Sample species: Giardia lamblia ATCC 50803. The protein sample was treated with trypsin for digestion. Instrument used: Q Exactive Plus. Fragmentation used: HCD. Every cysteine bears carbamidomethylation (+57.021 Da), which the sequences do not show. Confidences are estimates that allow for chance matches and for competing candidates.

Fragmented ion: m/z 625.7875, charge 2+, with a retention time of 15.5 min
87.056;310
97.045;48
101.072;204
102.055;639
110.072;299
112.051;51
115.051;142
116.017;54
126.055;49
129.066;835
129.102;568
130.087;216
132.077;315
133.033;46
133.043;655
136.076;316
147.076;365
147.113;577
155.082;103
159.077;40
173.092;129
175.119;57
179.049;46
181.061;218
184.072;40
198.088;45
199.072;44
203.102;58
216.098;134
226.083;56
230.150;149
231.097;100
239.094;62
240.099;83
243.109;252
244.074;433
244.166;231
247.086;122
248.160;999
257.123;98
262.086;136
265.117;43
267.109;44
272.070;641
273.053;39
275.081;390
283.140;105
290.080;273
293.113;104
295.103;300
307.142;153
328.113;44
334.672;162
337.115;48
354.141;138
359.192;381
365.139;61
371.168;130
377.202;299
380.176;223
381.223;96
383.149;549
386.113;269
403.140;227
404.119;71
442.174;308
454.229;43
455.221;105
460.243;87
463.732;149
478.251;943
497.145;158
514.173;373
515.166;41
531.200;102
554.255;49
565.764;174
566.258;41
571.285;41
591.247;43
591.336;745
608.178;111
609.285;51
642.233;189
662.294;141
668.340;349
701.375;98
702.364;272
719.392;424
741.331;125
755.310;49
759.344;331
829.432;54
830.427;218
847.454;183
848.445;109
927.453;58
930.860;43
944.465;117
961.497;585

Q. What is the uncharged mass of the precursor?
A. From (m/z − 1.00728) × 2 we get 1249.560 Da.

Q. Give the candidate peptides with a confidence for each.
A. ECNQQLTETK, firm, 99%

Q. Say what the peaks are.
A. [(87.056, "immonium N"), (101.072, "immonium Q"), (102.055, "a1"), (129.102, "y1-H2O"), (130.087, "y1-NH3"), (133.043, "immonium C(cam)"), (147.113, "y1"), (203.102, "int. TE-CO"), (230.150, "y2-H2O"), (231.097, "int. TE"), (243.109, "int. NQ"), (247.086, "int. CN-CO"), (248.160, "y2"), (257.123, "int. QQ"), (262.086, "a2"), (272.070, "b2-H2O"), (275.081, "int. CN"), (290.080, "b2"), (359.192, "y3-H2O"), (371.168, "int. NQQ"), (377.202, "y3"), (386.113, "b3-H2O"), (403.140, "int. CNQ"), (404.119, "b3"), (460.243, "y4-H2O"), (478.251, "y4"), (514.173, "b4-H2O"), (531.200, "int. CNQQ"), (591.336, "y5"), (642.233, "b5-H2O"), (701.375, "y6-H2O"), (702.364, "y6-NH3"), (719.392, "y6"), (755.310, "b6-H2O"), (829.432, "y7-H2O"), (830.427, "y7-NH3"), (847.454, "y7"), (944.465, "y8-NH3"), (961.497, "y8")]

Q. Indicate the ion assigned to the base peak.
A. Assignment for m/z 248.160: y2, i.e. the last 2 residues (TK), charge 1+.